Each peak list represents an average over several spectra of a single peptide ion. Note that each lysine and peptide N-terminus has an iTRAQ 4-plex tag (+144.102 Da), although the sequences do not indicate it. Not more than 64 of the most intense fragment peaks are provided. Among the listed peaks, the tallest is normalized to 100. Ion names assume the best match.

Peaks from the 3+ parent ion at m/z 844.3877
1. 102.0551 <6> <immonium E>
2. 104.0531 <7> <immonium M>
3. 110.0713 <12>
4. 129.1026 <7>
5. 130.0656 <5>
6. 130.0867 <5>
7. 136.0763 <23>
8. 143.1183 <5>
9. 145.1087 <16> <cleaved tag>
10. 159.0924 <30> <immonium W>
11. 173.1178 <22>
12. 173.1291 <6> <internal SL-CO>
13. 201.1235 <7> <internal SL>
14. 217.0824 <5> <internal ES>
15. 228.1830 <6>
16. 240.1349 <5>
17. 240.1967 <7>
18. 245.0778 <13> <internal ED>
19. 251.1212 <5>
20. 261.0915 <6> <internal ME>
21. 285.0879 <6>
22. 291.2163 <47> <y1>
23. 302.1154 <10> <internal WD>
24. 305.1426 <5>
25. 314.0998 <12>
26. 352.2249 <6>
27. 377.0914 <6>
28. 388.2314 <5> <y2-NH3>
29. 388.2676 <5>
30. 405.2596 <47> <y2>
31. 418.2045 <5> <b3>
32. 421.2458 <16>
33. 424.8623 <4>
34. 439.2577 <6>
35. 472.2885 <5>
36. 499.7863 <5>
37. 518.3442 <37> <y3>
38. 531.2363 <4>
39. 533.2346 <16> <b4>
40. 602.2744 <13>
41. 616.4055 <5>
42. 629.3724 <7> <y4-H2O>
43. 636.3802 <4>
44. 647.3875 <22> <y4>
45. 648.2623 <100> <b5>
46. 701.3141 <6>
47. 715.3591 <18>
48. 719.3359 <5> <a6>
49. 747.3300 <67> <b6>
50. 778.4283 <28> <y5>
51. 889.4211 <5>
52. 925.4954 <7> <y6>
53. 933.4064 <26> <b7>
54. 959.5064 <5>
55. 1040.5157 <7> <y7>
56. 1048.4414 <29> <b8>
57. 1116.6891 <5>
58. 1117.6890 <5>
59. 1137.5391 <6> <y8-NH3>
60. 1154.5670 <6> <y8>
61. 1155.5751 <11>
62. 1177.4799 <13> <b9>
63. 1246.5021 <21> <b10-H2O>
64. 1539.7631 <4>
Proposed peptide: SGEDDVWDESLNDFMELNK (confident, 99%)
Modifications: only the fixed ones; Chemical formula: C103[13C]6H163N25[15N]2O40S; Calculated monoisotopic mass: 2530.1413 Da; Explained intensity: 70%

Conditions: The sample was prepared from Plasmodium falciparum. MS/MS fragmentation: HCD.